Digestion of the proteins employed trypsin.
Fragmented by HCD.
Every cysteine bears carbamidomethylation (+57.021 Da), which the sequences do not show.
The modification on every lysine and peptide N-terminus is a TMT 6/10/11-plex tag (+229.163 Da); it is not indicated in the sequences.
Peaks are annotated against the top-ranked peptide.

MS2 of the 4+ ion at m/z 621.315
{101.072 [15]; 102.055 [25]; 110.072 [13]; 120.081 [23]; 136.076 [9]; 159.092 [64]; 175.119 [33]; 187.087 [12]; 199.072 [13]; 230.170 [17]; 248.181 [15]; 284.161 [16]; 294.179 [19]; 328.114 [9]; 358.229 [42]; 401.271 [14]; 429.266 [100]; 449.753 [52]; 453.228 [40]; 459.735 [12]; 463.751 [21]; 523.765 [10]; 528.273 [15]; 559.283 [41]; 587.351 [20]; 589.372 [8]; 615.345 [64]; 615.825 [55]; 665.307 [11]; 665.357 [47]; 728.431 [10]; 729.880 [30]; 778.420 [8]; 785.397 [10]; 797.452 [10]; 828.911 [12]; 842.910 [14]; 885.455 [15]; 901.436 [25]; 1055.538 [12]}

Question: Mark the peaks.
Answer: 101.072: imm. Q, 102.055: imm. E, 120.081: imm. F, 159.092: imm. W, 175.119: y1, 230.170: tag ion, 358.229: b1, 401.271: a2, 429.266: b2, 453.228: y3, 459.735: y7++, 523.765: y8++, 559.283: y9++, 587.351: a3, 615.345: b3, 615.825: y10++, 665.307: y5, 665.357: y11++, 728.431: b4, 729.880: y12++, 785.397: y13-H2O++, 797.452: b5-H3PO4, 828.911: y14-H3PO4++, 885.455: y15-H3PO4++, 901.436: y7-NH3, 1055.538: b7-H3PO4

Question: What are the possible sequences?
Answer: QAWLS(ph)EEVLAQPRPDMFR
Match probability: 0.99

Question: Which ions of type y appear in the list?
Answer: y1, y3, y5, y7, y8, y9, y10, y11 and y12.

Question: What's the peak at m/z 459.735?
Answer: The peak at m/z 459.735 comes from y7++, that is, the last 7 residues (PRPDMFR), charge 2+.

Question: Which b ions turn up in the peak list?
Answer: b1, b2, b3 and b4.

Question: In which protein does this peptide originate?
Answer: Regulator of G-protein signaling 14 (Rgs14, P97492), residues 139 to 156.